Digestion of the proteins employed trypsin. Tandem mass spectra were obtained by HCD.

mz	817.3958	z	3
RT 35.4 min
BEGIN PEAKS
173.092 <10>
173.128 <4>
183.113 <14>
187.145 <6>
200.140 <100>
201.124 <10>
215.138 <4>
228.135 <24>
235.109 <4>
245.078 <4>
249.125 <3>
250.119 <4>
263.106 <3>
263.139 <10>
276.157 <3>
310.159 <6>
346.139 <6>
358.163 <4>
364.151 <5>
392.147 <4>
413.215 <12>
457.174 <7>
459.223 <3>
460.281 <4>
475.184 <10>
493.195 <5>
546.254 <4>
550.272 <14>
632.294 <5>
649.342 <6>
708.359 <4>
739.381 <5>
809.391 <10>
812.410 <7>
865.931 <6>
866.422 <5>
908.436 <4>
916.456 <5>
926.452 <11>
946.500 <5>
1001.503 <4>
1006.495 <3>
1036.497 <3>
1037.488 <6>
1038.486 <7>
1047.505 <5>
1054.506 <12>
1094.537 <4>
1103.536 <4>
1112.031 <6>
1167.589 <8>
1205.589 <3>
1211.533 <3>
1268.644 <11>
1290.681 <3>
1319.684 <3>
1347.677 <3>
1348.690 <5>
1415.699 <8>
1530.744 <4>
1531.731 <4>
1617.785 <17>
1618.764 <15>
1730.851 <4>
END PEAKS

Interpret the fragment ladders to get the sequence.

The precursor at m/z 817.3958 with charge 3+ has a neutral mass of 2449.166 Da.

The y ions, taken from the C-terminus, build up from water plus a proton (19.018):
y2 276.157: +257.139 = perhaps E + K, or R + T (order unknown)
y3 413.215: +137.058 = H
y4 550.272: +137.057 = H
y5 649.342: +99.070 = V
y6 812.410: +163.068 = Y
y7 926.452: +114.042 = N
y8 1054.506: +128.054 = Q
y9 1167.589: +113.083 = L/I
y10 1268.644: +101.055 = T
y11 1415.699: +147.055 = F
y12 1530.744: +115.045 = D
y13 1617.785: +87.041 = S
y14 1730.851: +113.066 = L/I
Last y ion to whole peptide (MH+): 719.32 = a stretch of undetermined residues

These singly charged ions give only part of the sequence: <719.32>LSDFTLQNYVHH<257.139>. Read L as L or I.

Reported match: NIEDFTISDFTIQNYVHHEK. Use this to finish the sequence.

NIEDFT weighs 719.313, for the gap of 719.32.
EK weighs 257.138, for the gap of 257.139.
Whole peptide: calculated 2449.155 Da, measured 2449.166.

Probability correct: 0.99
Ion assignments: 276.157 = y(2)+, 413.215 = y(3)+, 550.272 = y(4)+, 649.342 = y(5)+, 812.410 = y(6)+, 926.452 = y(7)+, 1054.506 = y(8)+, 1167.589 = y(9)+, 1268.644 = y(10)+, 1415.699 = y(11)+, 708.359 = y(11)++, 1530.744 = y(12)+, 1617.785 = y(13)+, 809.391 = y(13)++, 1730.851 = y(14)+, 865.931 = y(14)++, 916.456 = y(15)++, 1047.505 = y(17)++, 1112.031 = y(18)++, 228.135 = b(2)+, 908.436 = y(7)-H2O+, 1036.497 = y(8)-H2O+, 1037.488 = y(8)-NH3+, 1038.486 = y(17)-H2O++, 200.140 = a(2)+, 173.128 = internal IS-CO, 183.113 = internal IS-H2O, 187.145 = internal TI-CO, 201.124 = internal IS, 215.138 = internal TI, 245.078 = internal ED, 249.125 = internal FT, 263.139 = internal YV, 346.139 = internal DFT-H2O, 358.163 = internal IED, 364.151 = internal DFT, 392.147 = internal EDF, 493.195 = internal EDFT